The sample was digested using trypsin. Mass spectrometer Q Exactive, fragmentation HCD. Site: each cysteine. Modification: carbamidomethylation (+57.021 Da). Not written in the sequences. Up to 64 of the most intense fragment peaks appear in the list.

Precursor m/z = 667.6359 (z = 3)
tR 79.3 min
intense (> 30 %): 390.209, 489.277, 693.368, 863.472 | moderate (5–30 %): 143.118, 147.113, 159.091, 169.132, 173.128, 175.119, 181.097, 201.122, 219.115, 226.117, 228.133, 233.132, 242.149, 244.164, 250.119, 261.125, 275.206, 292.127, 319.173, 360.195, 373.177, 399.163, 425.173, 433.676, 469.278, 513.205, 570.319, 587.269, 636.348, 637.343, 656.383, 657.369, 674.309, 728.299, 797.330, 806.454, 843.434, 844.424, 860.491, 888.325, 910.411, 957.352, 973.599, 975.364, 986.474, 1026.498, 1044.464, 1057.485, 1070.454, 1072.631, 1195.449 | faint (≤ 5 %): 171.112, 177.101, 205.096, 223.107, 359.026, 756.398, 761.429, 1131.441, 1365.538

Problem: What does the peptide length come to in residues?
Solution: Number of residues: 18.

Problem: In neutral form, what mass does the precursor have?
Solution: It comes to 1999.886 Da, via (m/z − 1.00728) × 3.

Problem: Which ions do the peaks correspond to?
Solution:
y1 +R: 175.119
y3 +SG: 319.173
y4 +A: 390.209
y5 +V: 489.277
y6 +F: 636.348
y7 +G: 693.368
y8 +L: 806.454
y9 +G: 863.472
b4: 513.205
b6 +SQ: 728.299
b7 +C: 888.325
b8 +S: 975.364
b10 +YG: 1195.449
b12 +LG: 1365.538
y4-NH3: 373.177
b8-H2O: 957.352
a2: 219.115
GL-CO internal: 143.118
GL internal: 171.112
GF-CO internal: 177.101
GF internal: 205.096
GLG internal: 228.133

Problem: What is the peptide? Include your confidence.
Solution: {"M[Oxidation]VEHSQCSYGLGFVASGR": 0.99}

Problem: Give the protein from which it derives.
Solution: Acyl-coenzyme A synthetase ACSM5, mitochondrial (Acsm5, Q6AYT9), residues 238 to 255 (shared; other genes: 1).